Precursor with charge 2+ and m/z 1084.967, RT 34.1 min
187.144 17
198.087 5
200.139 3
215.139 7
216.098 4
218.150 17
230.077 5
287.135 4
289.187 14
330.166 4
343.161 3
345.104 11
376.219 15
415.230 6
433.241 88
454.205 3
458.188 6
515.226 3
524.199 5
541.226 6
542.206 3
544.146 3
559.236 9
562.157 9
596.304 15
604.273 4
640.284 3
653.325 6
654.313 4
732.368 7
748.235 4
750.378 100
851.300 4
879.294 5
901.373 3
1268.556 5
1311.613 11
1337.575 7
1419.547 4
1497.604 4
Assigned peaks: 187.144: a2, 198.087: internal GSA-H2O, 200.139: y2-H2O, 215.139: b2, 216.098: internal GSA, 218.150: y2, 230.077: internal DN, 287.135: internal GSAA, 289.187: y3, 330.166: b3, 343.161: internal IDN, 345.104: internal DND, 376.219: y4, 415.230: y5-H2O, 433.241: y5, 458.188: internal IDND, 541.226: b5-H2O, 542.206: b5-NH3, 559.236: b5, 596.304: y6, 653.325: y7, 654.313: b6-H2O, 732.368: y8-H2O, 750.378: y8, 901.373: y9, 1268.556: b11, 1419.547: b12, 1497.604: y14
Peptide call: TIDNDLWGTDHC(+47.98)PGYGSAAK (0.90)
PTMs: trioxidation on C12 | Chemical formula: C91H133N25O35S | Calculated mass: 2167.9117 Da | Explained intensity: 86% | Bonds covered: 12 of 19 | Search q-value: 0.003 | Protein: Pyrophosphate--fructose 6-phosphate 1-phosphotransferase (pfp, A3DCA6) | Protein positions: 143-162 | Organism: Acetivibrio thermocellus | Observed mass: 2167.919 Da

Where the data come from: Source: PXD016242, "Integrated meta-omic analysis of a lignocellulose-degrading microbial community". Sample details: organism: SEM1b microbial consortium (Ruminiclostridium thermocellum, Coprothermobacter proteolyticus, Methanothermobacter thermautotrophicus and others); material: cells from culture; medium: spruce cellulose medium; time: 23 h. The peptides come from proteins digested with trypsin. Spectra from Q Exactive, fragmentation method HCD.